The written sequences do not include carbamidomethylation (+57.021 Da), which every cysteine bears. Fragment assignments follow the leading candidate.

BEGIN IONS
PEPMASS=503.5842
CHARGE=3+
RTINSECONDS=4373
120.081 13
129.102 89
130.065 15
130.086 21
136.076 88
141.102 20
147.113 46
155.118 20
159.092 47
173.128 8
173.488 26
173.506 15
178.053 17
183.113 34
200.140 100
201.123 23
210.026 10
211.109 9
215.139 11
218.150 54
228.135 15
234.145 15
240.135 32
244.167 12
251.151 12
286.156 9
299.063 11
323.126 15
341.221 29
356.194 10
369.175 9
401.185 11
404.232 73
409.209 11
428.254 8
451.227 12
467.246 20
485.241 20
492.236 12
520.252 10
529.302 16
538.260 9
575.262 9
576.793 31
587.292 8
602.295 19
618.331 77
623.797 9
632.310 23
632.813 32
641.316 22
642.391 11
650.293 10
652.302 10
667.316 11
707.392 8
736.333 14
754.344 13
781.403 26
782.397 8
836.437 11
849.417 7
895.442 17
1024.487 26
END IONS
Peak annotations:
mz,ion
147.113,y1 +K
218.150,y2 +A
404.232,y3 +W
618.331,y5 +DV
781.403,y6 +Y
895.442,y7 +N
1024.487,y8 +E
576.793,y9^2 +K
641.316,y10^2 +E
228.135,b2 +NL
129.102,y1-18
130.086,y1-17
201.123,y2-17
632.310,y10-18^2
632.813,y10-17^2
211.109,b2-17
200.140,a2
286.156,VW internal
401.185,DVW internal
136.076,imm. Y
159.092,imm. W
Match: NLEKENYDVWAK (0.99)
Chemical formula: C68H101N17O22 | Calculated monoisotopic mass: 1507.7307 Da | Backbone bonds with an ion: 9 of 11 | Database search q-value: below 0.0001 | Protein match: Rho GTPase-activating protein 25 (Arhgap25, Q8BYW1) | Location: 578-589

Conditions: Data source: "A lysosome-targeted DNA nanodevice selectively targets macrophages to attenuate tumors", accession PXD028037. Source organism: Mus musculus. Proteins were cut into peptides with trypsin. How were the spectra acquired? On Orbitrap Fusion Lumos, using HCD.